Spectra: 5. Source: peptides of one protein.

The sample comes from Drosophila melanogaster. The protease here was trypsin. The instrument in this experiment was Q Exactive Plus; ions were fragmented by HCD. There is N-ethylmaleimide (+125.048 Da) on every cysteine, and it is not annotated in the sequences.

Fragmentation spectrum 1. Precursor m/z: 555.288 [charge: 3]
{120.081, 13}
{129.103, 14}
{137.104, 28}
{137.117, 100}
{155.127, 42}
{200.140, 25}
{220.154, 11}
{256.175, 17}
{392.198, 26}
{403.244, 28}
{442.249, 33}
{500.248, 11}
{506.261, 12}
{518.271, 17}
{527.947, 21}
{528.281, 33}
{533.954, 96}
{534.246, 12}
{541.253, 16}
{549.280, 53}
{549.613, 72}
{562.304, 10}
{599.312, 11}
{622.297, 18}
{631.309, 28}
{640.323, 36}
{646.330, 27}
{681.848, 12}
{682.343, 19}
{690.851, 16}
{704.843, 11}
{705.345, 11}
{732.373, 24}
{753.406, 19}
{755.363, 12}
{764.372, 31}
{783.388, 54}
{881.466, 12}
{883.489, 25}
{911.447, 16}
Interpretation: K(+8.01)M(+15.99)QEVLQHQDFTK(+8.01), 99%
Annotated peaks: 120.081 = imm F; 137.117 = y(1)-H2O; 155.127 = y(1); 220.154 = b(2)-CH4SO; 256.175 = y(2); 392.198 = y(6)²⁺; 403.244 = y(3); 518.271 = y(4); 533.954 = p-CH4SO³⁺; 541.253 = b(4); 549.280 = p-H2O³⁺; 549.613 = p-NH3³⁺; 562.304 = y(9)²⁺; 631.309 = b(10)²⁺; 640.323 = b(5); 646.330 = y(5); 681.848 = y(11)-H2O²⁺; 682.343 = y(11)-NH3²⁺; 690.851 = y(11)²⁺; 704.843 = b(11)²⁺; 705.345 = b(11)²⁺ iso1; 732.373 = y(12)-CH4SO²⁺; 753.406 = b(6); 755.363 = b(12)²⁺; 764.372 = y(12)²⁺; 783.388 = y(6); 881.466 = b(7); 911.447 = y(7)

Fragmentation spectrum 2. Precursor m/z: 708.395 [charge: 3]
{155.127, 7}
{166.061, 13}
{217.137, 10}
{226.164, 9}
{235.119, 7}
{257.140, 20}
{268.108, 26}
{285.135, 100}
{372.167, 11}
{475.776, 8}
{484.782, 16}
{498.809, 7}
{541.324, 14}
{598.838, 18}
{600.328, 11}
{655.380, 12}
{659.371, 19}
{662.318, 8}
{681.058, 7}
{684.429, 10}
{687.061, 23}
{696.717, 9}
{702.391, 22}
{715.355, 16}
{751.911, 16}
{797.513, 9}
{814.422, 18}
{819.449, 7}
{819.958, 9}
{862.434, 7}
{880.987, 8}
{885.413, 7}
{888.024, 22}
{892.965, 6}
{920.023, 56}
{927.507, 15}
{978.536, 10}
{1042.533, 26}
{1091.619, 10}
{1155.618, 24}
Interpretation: FHSLK(+8.01)PHLLDIVDNM(+15.99)LAK(+8.01), 99%
Annotated peaks: 155.127 = y(1); 226.164 = y(2); 235.119 = internal-PH; 257.140 = a(2); 285.135 = b(2); 372.167 = b(3); 475.776 = b(8)-H2O²⁺; 484.782 = b(8)²⁺; 541.324 = b(9)²⁺; 598.838 = b(10)²⁺; 600.328 = y(5); 655.380 = b(11)²⁺; 659.371 = y(17)³⁺; 687.061 = p-CH4SO³⁺; 702.391 = p-H2O³⁺; 715.355 = y(6); 751.911 = y(13)²⁺; 814.422 = y(7); 819.449 = b(14)²⁺; 819.958 = y(14)²⁺; 888.024 = y(16)-CH4SO²⁺; 892.965 = b(15)²⁺; 920.023 = y(16)²⁺; 927.507 = y(8); 978.536 = y(9)-CH4SO; 1042.533 = y(9); 1091.619 = y(10)-CH4SO; 1155.618 = y(10)

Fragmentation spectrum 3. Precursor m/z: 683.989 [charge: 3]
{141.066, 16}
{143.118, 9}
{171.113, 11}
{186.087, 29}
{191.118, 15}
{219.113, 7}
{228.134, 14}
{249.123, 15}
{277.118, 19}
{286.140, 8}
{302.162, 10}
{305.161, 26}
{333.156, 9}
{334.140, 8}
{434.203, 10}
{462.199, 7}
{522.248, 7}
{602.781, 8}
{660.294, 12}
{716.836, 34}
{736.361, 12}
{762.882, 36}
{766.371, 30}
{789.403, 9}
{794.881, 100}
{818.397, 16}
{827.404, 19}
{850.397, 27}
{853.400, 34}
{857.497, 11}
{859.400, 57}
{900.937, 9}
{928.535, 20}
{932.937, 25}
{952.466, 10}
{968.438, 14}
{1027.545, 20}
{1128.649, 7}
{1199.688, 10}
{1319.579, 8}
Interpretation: GGAFEGVIDDHVSPFGYM(+15.99)K(+8.01), 99%
Annotated peaks: 186.087 = b(3); 191.118 = internal-AF-CO; 219.113 = internal-AF; 249.123 = internal-FE-CO; 277.118 = internal-FE; 286.140 = internal-EGV; 302.162 = y(2); 305.161 = a(4); 333.156 = b(4); 334.140 = internal-FEG; 434.203 = a(5); 462.199 = b(5); 522.248 = y(4); 602.781 = y(10)²⁺; 660.294 = y(11)²⁺; 716.836 = y(12)²⁺; 762.882 = y(14)-CH4SO²⁺; 766.371 = y(6); 789.403 = y(7)-CH4SO; 794.881 = y(14)²⁺; 827.404 = y(15)-CH4SO²⁺; 850.397 = y(15)-H2O²⁺; 853.400 = y(7); 859.400 = y(15)²⁺; 900.937 = y(16)-CH4SO²⁺; 932.937 = y(16)²⁺; 952.466 = y(8); 1319.579 = y(11)

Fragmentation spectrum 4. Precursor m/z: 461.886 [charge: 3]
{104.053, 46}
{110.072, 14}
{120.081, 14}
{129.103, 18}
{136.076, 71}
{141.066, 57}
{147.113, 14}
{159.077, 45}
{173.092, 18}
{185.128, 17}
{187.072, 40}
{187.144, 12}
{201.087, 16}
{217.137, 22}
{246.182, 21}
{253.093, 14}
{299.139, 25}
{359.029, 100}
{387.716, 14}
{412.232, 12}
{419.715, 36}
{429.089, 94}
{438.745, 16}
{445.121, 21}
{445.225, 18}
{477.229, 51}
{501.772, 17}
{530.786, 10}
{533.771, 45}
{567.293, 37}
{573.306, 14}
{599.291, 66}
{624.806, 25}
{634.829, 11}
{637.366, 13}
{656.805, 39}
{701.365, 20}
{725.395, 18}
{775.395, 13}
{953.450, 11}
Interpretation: ADMIDHQQLM(+15.99)R(+10.01), 99%
Annotated peaks: 104.053 = imm M; 110.072 = imm H; 159.077 = a(2); 185.128 = y(1); 187.072 = b(2); 387.716 = y(6)-CH4SO²⁺; 419.715 = y(6)²⁺; 477.229 = y(7)²⁺; 501.772 = y(8)-CH4SO²⁺; 533.771 = y(8)²⁺; 567.293 = y(9)-CH4SO²⁺; 573.306 = y(4); 599.291 = y(9)²⁺; 624.806 = y(10)-CH4SO²⁺; 637.366 = y(5)-CH4SO; 656.805 = y(10)²⁺; 701.365 = y(5); 953.450 = y(7)

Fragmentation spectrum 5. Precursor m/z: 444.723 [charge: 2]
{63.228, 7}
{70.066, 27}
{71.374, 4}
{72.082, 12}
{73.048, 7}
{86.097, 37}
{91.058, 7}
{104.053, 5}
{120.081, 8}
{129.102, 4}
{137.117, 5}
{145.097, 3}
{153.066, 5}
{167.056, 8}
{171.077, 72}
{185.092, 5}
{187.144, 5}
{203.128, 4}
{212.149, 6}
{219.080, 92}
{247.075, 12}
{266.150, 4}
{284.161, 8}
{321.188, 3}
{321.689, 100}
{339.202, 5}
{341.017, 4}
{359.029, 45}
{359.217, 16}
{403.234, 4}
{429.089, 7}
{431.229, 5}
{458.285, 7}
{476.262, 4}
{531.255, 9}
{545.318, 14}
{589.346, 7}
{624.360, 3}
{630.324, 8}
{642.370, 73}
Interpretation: DMPSVFGK(+8.01), 99%
Annotated peaks: 70.066 = imm P; 72.082 = imm V; 104.053 = imm M; 120.081 = imm F; 137.117 = y(1)-H2O; 185.092 = internal-PS; 212.149 = y(2); 219.080 = a(2); 247.075 = b(2); 266.150 = internal-PSV-H2O; 284.161 = internal-PSV; 321.689 = y(6)²⁺; 359.217 = y(3); 431.229 = internal-PSVF; 458.285 = y(4); 545.318 = y(5); 624.360 = y(6)-H2O; 642.370 = y(6)

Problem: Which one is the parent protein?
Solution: AT21416p (Past1, Q8T8W3).

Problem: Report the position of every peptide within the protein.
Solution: ADMIDHQQLMR (224-234), DMPSVFGK (320-327), KMQEVLQHQDFTK (361-373), FHSLKPHLLDIVDNMLAK (374-391), GGAFEGVIDDHVSPFGYMK (415-433).

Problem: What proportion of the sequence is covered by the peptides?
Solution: 13% (69 of 540 residues).